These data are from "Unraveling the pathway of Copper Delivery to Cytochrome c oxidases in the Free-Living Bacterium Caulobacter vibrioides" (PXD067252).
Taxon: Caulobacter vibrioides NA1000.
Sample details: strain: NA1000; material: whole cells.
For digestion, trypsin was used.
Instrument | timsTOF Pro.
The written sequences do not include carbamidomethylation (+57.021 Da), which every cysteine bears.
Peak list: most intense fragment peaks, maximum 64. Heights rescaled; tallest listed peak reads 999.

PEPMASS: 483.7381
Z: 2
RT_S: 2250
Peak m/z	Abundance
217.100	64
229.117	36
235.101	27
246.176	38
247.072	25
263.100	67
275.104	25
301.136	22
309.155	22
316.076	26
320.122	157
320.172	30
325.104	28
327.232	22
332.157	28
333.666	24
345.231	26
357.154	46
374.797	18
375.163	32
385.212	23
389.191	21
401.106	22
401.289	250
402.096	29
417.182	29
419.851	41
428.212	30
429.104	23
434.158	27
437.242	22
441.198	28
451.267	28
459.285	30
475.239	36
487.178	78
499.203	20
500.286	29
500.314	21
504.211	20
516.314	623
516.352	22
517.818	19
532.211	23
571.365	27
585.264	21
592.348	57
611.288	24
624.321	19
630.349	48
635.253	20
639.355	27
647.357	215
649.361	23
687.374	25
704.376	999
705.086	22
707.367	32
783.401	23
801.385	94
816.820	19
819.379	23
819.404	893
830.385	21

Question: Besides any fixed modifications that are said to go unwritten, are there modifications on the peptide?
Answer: None to report.

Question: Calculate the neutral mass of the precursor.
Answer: It comes to 965.462 Da, via (m/z − 1.00728) × 2.

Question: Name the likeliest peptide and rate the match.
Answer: {"FDGMDLIR": 0.99}

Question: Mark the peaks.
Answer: y3 = 401.289, y4 = 516.314, y5 = 647.357, y6 = 704.376, y7 = 819.404, b2 = 263.100, b3 = 320.122, y7-H2O = 801.385, internal DL = 229.117, internal GMDL = 417.182

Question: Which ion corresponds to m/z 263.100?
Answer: The ion b2 accounts for m/z 263.100: the first 2 residues (FD), charge 1+.

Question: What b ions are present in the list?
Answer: b2 and b3.